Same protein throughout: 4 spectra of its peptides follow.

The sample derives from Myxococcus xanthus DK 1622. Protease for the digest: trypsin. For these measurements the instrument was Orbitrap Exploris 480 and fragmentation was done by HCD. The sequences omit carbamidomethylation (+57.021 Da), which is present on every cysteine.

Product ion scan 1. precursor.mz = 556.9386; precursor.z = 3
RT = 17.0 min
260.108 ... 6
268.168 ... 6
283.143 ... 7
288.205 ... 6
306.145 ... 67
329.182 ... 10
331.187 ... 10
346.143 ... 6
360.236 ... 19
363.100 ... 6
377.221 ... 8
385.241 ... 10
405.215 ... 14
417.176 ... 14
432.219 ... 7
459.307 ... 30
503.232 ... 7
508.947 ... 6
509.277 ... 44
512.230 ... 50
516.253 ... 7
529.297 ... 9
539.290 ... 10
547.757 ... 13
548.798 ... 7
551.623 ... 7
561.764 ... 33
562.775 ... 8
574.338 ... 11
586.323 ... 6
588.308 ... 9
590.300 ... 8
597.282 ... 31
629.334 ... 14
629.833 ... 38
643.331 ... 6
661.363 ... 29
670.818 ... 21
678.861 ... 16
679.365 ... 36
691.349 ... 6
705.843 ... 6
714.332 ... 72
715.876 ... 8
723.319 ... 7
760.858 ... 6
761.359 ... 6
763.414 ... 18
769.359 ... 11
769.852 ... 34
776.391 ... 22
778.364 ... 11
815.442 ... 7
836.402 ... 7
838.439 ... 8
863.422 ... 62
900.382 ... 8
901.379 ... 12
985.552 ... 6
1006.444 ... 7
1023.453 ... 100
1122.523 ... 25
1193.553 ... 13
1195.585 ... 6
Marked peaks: 360.236 y3 +GKR, 459.307 y4 +V, 661.363 y6 +SD, 331.187 y6^2, 776.391 y7 +D, 863.422 y8 +S, 432.219 y8^2, 1023.453 y9 +C, 512.230 y9^2, 1122.523 y10 +V, 561.764 y10^2, 1193.553 y11 +A, 597.282 y11^2, 670.818 y12^2 +F, 714.332 y13^2 +S, 778.364 y14^2 +Q, 329.182 b3 +IQS, 769.359 y14-H2O^2, 769.852 y14-NH3^2, 629.334 b6-NH3, 260.108 internal VC, 306.145 internal SFA, 363.100 internal CSD, 405.215 internal SFAV
Candidate sequences: {"IQSFAVCSDSDVGKR": 0.99}

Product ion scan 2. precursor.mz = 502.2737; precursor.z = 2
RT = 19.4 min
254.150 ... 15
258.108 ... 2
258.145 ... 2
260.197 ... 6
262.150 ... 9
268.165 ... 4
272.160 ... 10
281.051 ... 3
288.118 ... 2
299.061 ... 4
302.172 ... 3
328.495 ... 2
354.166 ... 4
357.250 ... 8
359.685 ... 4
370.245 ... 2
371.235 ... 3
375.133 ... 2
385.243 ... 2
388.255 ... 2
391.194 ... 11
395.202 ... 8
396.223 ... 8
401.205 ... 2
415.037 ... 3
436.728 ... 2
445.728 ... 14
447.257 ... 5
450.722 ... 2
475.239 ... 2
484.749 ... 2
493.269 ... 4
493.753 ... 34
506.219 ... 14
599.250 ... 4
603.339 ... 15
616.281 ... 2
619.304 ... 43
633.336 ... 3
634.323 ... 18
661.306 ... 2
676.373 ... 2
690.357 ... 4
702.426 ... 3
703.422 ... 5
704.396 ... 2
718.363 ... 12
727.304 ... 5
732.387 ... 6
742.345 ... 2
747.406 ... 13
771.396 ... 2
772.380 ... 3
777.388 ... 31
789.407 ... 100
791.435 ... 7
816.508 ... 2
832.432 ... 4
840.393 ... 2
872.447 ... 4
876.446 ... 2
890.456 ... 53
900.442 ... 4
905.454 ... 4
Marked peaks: 262.150 y2 +SR, 391.194 y3 +E, 506.219 y4 +D, 619.304 y5 +L, 732.387 y6 +I, 789.407 y7 +G, 890.456 y8 +T, 445.728 y8^2, 272.160 b3 +ITG, 385.243 b4 +I, 771.396 y7-H2O, 772.380 y7-NH3, 872.447 y8-H2O, 436.728 y8-H2O^2, 254.150 b3-H2O, 357.250 a4, 493.269 precursor-H2O^2
Candidate sequences: {"ITGILDESR": 0.99}

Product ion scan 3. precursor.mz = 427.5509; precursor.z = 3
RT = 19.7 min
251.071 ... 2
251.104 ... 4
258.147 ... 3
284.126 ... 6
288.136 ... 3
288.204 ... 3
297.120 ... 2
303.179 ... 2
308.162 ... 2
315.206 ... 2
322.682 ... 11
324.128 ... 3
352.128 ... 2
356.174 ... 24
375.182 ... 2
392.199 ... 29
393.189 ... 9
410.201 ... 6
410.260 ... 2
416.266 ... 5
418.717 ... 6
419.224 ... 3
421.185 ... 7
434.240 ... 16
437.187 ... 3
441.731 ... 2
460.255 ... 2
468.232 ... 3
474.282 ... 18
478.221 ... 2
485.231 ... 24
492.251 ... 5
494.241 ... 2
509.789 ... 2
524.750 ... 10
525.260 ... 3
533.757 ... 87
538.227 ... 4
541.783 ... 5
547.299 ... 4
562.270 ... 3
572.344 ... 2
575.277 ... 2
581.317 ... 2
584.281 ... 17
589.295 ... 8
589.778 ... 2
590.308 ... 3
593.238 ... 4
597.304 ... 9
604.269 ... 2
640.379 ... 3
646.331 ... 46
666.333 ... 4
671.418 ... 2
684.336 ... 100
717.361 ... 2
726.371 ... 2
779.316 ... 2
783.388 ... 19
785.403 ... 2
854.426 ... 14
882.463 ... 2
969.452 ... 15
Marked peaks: 288.204 y2 +LR, 474.282 y3 +W, 646.331 y5 +GD, 783.388 y6 +H, 392.199 y6^2, 854.426 y7 +A, 969.452 y8 +D, 485.231 y8^2, 533.757 y9^2 +P, 356.174 y9^3, 584.281 y10^2 +T, 524.750 y9-H2O^2, 575.277 y10-H2O^2, 284.126 internal PDA, 324.128 internal DAH, 421.185 internal PDAH
Candidate sequences: {"ITPDAHGDWLR": 0.99}

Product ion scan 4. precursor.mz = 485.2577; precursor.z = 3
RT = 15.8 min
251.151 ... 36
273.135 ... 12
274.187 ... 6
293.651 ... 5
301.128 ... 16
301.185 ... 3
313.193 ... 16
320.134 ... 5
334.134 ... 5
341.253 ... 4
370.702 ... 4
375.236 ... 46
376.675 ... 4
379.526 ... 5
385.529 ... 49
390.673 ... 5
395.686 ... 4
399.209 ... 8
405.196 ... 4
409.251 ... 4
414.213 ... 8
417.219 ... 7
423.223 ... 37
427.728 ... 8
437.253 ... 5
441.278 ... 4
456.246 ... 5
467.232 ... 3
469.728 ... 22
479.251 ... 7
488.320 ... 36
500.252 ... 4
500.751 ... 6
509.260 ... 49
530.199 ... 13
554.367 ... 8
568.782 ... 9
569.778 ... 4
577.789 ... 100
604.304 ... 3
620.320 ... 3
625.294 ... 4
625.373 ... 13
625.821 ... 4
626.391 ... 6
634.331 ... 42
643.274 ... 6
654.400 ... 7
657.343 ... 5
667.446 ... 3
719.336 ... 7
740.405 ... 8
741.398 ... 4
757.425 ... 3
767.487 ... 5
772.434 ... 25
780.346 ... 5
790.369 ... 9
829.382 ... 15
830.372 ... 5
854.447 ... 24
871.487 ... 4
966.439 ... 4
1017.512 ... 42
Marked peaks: 274.187 y2 +VR, 375.236 y3 +T, 488.320 y4 +I, 625.373 y5 +H, 313.193 y5^2, 740.405 y6 +D, 370.702 y6^2, 854.447 y7 +N, 427.728 y7^2, 1017.512 y8 +Y, 509.260 y8^2, 577.789 y9^2 +H, 385.529 y9^3, 634.331 y10^2 +I, 423.223 y10^3, 456.246 y11^3 +V, 437.253 b4, 829.382 b7 +YND, 966.439 b8 +H, 500.252 y8-H2O^2, 500.751 y8-NH3^2, 568.782 y9-H2O^2, 625.821 y10-NH3^2, 479.251 precursor-H2O^3, 251.151 internal IH, 273.135 internal HY-CO, 301.128 internal HY, 414.213 internal IHY, 530.199 internal HYND
Candidate sequences: {"SVIHYNDHITVR": 0.99}

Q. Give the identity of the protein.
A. Restriction/modification enzyme (MXAN_1808, Q1DBB9).